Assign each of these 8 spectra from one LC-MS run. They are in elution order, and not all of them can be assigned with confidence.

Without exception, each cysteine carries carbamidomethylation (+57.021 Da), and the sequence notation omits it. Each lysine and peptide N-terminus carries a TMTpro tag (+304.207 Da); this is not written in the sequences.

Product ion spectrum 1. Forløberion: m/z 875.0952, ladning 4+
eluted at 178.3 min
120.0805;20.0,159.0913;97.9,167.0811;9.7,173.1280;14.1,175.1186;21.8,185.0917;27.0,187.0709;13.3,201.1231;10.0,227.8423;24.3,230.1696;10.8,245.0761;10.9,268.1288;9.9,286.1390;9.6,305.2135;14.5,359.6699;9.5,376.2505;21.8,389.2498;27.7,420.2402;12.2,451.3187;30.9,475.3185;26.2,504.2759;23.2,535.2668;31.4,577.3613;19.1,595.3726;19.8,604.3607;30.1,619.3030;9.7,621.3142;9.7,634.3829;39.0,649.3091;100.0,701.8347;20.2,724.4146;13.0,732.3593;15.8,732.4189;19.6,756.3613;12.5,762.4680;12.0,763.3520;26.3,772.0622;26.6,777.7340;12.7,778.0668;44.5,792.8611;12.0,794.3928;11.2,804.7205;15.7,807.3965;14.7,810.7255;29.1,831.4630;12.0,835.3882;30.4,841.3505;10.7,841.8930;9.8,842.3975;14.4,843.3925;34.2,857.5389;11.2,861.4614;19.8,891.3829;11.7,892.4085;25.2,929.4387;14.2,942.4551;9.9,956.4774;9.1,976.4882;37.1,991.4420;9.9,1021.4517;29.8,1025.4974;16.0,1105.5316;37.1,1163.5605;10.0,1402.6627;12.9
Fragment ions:
mz,ion
175.12,y1 +R
389.25,y3 +LT
504.28,y4 +D
619.30,y5 +D
756.36,y6 +H
843.39,y7 +S
956.48,y8 +I
420.24,b1 +D
535.27,b2 +D
649.31,b3 +N
835.39,b4 +W
892.41,b5 +G
1021.45,b6 +E
1025.50,y9-H3PO4
621.31,a3
807.40,a4
159.09,immonium W
305.21,cleaved tag
What it could be:
#1 DDNWGETT(ph)TVVT(ph)GTS(ph)EHS(ph)ISHDDLTR 10%
#2 DDNWGETTT(ph)VVT(ph)GTS(ph)EHS(ph)ISHDDLTR 10%
#3 DDNWGETT(ph)T(ph)VVTGTS(ph)EHS(ph)ISHDDLTR 5%
#4 DDNWGETT(ph)TVVTGT(ph)S(ph)EHS(ph)ISHDDLTR 5%
The fragments leave the site open.

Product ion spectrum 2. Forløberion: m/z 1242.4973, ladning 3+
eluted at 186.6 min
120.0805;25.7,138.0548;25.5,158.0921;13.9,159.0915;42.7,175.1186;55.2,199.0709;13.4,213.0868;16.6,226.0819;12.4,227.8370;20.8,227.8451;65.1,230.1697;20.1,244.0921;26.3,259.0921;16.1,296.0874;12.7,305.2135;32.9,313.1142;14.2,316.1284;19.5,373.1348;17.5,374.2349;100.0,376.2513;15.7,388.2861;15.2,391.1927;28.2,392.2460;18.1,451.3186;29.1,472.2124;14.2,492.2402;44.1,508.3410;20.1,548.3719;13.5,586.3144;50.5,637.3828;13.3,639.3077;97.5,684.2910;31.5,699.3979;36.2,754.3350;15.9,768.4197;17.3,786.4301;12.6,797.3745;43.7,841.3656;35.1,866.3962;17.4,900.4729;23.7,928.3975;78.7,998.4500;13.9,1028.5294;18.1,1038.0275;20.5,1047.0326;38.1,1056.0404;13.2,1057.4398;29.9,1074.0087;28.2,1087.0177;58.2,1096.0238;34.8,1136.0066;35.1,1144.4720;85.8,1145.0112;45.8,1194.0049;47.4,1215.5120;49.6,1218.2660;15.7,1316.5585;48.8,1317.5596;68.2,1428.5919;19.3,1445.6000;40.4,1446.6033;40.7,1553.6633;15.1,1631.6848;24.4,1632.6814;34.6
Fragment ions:
mz,ion
175.12,y1 +R
391.19,y3 +SE
492.24,y4 +T
639.31,y5 +F
754.34,y6 +D
841.37,y7 +S
928.40,y8 +S
1057.44,y9 +E
1144.47,y10 +S
1215.51,y11 +A
1316.56,y12 +T
1445.60,y13 +E
1631.68,y14 +W
472.21,b1 +S(ph)
684.29,b3 +PD
797.37,b4 +L
998.45,b6 +SN
158.09,y1-NH3
586.31,b3-H3PO4
699.40,b4-H3PO4
786.43,b5-H3PO4
866.40,b5-H2O
900.47,b6-H3PO4
1028.53,b7-H3PO4
213.09,int PD
244.09,int DQ
259.09,int EE
316.13,int EW
373.13,int NEE
120.08,immonium F
159.09,immonium W
305.21,cleaved tag
1317.56,y12 iso1
1446.60,y13 iso1
1632.68,y14 iso1
What it could be:
#1 S(ph)PDLSNQNS(ph)DQANEEWETASESSDFTSER with an M+1 precursor 95%
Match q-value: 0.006

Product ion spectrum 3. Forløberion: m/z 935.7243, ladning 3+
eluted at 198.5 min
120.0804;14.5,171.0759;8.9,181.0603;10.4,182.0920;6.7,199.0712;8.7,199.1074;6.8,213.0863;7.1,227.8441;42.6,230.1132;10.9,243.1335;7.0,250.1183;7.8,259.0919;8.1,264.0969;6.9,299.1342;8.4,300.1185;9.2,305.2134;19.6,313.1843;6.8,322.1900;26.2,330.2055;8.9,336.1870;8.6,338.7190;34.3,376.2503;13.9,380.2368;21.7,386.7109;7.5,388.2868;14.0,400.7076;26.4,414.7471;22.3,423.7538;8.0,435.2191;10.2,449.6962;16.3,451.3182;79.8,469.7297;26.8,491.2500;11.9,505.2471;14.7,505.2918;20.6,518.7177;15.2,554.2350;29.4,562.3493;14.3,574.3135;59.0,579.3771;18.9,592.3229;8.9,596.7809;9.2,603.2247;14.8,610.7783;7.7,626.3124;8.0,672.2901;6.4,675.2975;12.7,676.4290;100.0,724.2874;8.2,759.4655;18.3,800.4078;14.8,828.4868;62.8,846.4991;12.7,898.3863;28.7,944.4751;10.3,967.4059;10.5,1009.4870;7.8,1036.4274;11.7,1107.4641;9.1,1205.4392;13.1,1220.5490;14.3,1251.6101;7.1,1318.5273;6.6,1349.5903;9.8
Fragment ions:
mz,ion
451.32,y1 +K
579.38,y2 +Q
676.43,y3 +P
338.72,y3++
944.48,y5 +ST(ph)
376.25,b1 +A
505.29,b2 +E
672.29,b3 +S(ph)
898.39,b5 +PE
562.35,y2-NH3
330.21,y3-NH3++
759.47,y4-H3PO4
380.24,y4-H3PO4++
846.50,y5-H3PO4
423.75,y5-H3PO4++
574.31,b3-H3PO4
800.41,b5-H3PO4
967.41,b6-H3PO4
1205.44,b8-H3PO4
1318.53,b9-H3PO4
230.11,int TQ
243.13,int IE
305.21,cleaved tag
What it could be:
#1 AES(ph)PES(ph)S(ph)AIESTQST(ph)PQK 98%
Error: +0.6 ppm

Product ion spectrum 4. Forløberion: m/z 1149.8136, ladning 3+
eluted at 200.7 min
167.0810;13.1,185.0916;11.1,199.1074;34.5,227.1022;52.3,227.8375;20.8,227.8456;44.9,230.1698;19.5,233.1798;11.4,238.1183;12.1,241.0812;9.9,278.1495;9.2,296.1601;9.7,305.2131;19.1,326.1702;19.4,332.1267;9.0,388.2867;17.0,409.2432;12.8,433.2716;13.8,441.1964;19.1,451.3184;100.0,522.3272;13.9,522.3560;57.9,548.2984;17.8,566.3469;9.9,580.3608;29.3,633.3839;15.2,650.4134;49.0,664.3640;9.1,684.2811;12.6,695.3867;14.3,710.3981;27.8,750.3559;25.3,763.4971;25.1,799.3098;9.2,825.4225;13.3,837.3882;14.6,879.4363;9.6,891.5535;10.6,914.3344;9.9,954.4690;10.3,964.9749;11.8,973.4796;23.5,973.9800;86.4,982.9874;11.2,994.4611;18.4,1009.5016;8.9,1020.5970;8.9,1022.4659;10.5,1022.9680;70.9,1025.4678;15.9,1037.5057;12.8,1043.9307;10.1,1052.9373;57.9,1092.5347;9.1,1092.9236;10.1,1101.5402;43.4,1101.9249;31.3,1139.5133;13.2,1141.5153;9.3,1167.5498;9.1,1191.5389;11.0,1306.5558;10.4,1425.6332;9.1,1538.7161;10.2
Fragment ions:
mz,ion
451.32,y1 +K
522.36,y2 +A
650.41,y3 +Q
763.50,y4 +L
891.55,y5 +Q
1020.60,y6 +E
433.27,b1 +Q
548.30,b2 +D
750.36,b4 +SD
837.39,b5 +S
1025.47,b7 +ST
1139.51,b8 +N
633.38,y3-NH3
1022.47,y15-H3PO4++
305.21,cleaved tag
What it could be:
#1 QDSDSSTNS(ph)DLS(ph)DLS(ph)DSEEQLQAK 40%
#2 QDSDSSTNS(ph)DLSDLS(ph)DS(ph)EEQLQAK 20%
#3 QDSDSSTNS(ph)DLS(ph)DLSDS(ph)EEQLQAK 20%
#4 QDSDSSTNSDLS(ph)DLS(ph)DS(ph)EEQLQAK 5%
The fragments leave the site open.

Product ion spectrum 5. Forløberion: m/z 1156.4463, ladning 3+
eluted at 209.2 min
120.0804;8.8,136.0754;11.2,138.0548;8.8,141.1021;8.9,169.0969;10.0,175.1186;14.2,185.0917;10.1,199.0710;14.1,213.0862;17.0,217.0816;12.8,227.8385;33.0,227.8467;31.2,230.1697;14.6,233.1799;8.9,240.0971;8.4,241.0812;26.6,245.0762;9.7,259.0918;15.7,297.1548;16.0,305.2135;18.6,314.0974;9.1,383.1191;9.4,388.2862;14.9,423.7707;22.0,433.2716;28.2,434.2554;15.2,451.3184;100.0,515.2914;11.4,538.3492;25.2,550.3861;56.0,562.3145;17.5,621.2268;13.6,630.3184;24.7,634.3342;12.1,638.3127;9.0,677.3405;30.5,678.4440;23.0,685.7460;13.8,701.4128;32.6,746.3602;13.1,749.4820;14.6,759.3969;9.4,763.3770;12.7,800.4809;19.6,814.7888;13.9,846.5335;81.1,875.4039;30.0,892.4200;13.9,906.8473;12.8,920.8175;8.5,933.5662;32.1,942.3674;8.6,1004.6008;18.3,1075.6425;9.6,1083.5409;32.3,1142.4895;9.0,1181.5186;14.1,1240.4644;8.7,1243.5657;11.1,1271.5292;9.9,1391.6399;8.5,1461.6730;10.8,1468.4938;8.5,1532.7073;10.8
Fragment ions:
mz,ion
451.32,y1 +K
550.39,y2 +V
678.44,y3 +Q
749.48,y4 +A
846.53,y5 +P
423.77,y5++
933.57,y6 +S
1004.60,y7 +A
1075.64,y8 +A
433.27,b1 +Q
562.31,b2 +E
677.34,b3 +D
746.36,b4-H3PO4
875.40,b5-H3PO4
141.10,int PA-CO
169.10,int PA
185.09,int SP
199.07,int SE-H2O
217.08,int SE
241.08,int EE-H2O
245.08,int ED
259.09,int EE
297.15,int PAQ
305.21,cleaved tag
What it could be:
#1 QEDS(ph)ES(ph)S(ph)EEES(ph)DSEEAAASPAQVK 35%
#2 QEDS(ph)ES(ph)S(ph)EEESDS(ph)EEAAASPAQVK 25%
#3 QEDS(ph)ES(ph)SEEES(ph)DS(ph)EEAAASPAQVK 20%
#4 QEDS(ph)ESS(ph)EEES(ph)DS(ph)EEAAASPAQVK 20%
The fragments leave the site open.

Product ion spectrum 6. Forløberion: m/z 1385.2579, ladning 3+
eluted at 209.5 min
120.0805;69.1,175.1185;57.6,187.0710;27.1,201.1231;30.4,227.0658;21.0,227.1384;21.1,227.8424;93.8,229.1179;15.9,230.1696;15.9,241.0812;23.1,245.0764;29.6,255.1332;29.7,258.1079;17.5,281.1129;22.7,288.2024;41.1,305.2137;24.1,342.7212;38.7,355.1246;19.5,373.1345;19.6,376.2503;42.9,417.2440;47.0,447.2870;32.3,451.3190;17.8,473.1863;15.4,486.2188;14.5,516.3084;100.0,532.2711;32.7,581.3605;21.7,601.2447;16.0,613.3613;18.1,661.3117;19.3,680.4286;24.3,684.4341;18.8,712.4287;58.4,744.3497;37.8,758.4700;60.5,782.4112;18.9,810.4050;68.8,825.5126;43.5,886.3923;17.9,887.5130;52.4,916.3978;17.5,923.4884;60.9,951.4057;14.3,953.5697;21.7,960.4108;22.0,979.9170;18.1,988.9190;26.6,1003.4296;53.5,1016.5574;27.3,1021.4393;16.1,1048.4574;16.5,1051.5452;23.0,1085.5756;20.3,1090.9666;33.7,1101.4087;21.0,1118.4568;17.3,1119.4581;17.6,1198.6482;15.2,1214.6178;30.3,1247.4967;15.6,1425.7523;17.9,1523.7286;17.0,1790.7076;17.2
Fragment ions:
mz,ion
175.12,y1 +R
288.20,y2 +L
417.24,y3 +E
532.27,y4 +D
661.31,y5 +E
1101.41,y9
376.25,b1 +A
447.29,b2 +A
810.41,b5 +S(ph)PV
923.49,b6 +L
1051.55,b7 +Q
1523.73,b11
744.35,y6-H3PO4
916.40,y8-H3PO4
1003.43,y9-H3PO4
1118.46,y10-H3PO4
1247.50,y11-H3PO4
516.31,b3-H3PO4
613.36,b4-H3PO4
712.43,b5-H3PO4
825.51,b6-H3PO4
953.57,b7-H3PO4
1425.75,b11-H3PO4
782.41,a5
187.07,int EG
201.12,int DI-CO
227.07,int ED-H2O
229.12,int DI
245.08,int ED
258.11,int QE
355.12,int QED-H2O
373.13,int QED
473.19,int EDID
486.22,int LQED
305.21,cleaved tag
1119.46,y10-H3PO4 iso1
What it could be:
#1 AAS(ph)PVLQEDIDIEGVQSEGQDNGAEDSGDT(ph)EDELR with an M+1 precursor 99%

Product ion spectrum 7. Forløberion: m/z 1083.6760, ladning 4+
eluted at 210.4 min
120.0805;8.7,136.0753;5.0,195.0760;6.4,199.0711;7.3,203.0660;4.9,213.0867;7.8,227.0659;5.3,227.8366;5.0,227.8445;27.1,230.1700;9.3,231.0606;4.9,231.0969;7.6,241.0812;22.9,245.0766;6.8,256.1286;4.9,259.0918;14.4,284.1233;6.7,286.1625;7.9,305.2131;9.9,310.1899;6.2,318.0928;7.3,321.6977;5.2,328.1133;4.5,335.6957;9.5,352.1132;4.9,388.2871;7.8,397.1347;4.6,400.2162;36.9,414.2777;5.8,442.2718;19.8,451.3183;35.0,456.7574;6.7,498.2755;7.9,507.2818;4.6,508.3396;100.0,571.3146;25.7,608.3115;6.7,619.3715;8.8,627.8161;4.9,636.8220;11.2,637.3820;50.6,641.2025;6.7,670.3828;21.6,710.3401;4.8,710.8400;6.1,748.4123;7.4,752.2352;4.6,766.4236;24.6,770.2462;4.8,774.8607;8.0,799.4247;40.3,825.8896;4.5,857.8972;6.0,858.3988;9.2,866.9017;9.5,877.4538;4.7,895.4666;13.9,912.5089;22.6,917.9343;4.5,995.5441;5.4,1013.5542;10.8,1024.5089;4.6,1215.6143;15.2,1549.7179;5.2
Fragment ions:
mz,ion
451.32,y1 +K
508.34,y2 +G
637.38,y3 +E
766.42,y4 +E
895.47,y5 +E
1024.51,y6 +E
442.27,b1 +H
571.31,b2 +E
286.16,b2++
670.38,b3 +V
335.70,b3++
799.42,b4 +E
400.22,b4++
912.51,b5 +I
456.76,b5++
1013.55,b6 +T
507.28,b6++
1215.61,b8 +SD
608.31,b8++
636.82,b9++ +G
710.34,b10++ +M(ox)
774.86,b11++ +E
619.37,y3-H2O
310.19,y3-H2O++
748.41,y4-H2O
877.45,y5-H2O
995.54,b6-H2O
498.28,b6-H2O++
627.82,b9-H2O++
866.90,b13-H3PO4++
414.28,a1
203.07,int SD
213.09,int ET-H2O
227.07,int ED-H2O
231.10,int ET
241.08,int EE-H2O
245.08,int ED
259.09,int EE
120.08,immonium F
305.21,cleaved tag
710.84,b10++ iso1
What it could be:
#1 HEVEITSDGM(ox)ETT(ph)FIDS(ph)VEDS(ph)ES(ph)EEEEEGK 45%
#2 HEVEITSDGM(ox)ET(ph)TFIDS(ph)VEDS(ph)ES(ph)EEEEEGK 40%
The fragments leave the site open.

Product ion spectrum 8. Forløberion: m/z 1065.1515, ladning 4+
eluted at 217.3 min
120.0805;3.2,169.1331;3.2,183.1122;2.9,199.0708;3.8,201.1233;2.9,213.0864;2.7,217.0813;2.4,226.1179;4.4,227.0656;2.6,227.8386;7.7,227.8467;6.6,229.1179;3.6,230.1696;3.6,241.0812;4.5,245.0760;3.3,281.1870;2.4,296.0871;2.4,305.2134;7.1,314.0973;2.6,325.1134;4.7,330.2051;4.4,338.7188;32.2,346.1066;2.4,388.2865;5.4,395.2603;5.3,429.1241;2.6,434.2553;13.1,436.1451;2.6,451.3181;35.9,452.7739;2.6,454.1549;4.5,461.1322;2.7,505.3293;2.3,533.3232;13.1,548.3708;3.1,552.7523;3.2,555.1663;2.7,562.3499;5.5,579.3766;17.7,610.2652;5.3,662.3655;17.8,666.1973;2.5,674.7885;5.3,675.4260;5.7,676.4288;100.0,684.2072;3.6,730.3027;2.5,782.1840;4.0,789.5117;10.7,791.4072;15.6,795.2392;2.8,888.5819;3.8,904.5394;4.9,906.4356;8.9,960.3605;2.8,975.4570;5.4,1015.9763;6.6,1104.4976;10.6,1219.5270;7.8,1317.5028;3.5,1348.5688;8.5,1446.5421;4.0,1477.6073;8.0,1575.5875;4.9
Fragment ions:
mz,ion
451.32,y1 +K
579.38,y2 +Q
676.43,y3 +P
338.72,y3++
789.51,y4 +I
395.26,y4++
888.58,y5 +V
434.26,b1 +E
533.32,b2 +V
662.37,b3 +E
791.41,b4 +E
906.44,b5 +D
1317.50,b8 +S(ph)ED
1446.54,b9 +E
1575.59,b10 +E
562.35,y2-NH3
330.21,y3-NH3++
975.46,b6-H3PO4
1104.50,b7-H3PO4
1219.53,b8-H3PO4
1348.57,b9-H3PO4
1477.61,b10-H3PO4
505.33,a2
201.12,int VE-CO
217.08,int ED-CO
226.12,int PQ
227.07,int ED-H2O
229.12,int VE
245.08,int ED
305.21,cleaved tag
What it could be:
#1 EVEEDS(ph)EDEEM(ox)S(ph)EDEEDDS(ph)S(ph)GEEVVIPQK 98%
Error: +0.7 ppm
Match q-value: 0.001

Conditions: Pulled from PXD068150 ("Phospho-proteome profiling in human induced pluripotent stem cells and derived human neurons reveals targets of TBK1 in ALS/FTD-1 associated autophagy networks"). organism=Homo sapiens. Peptides were produced with trypsin as the protease. The method of fragmentation was HCD.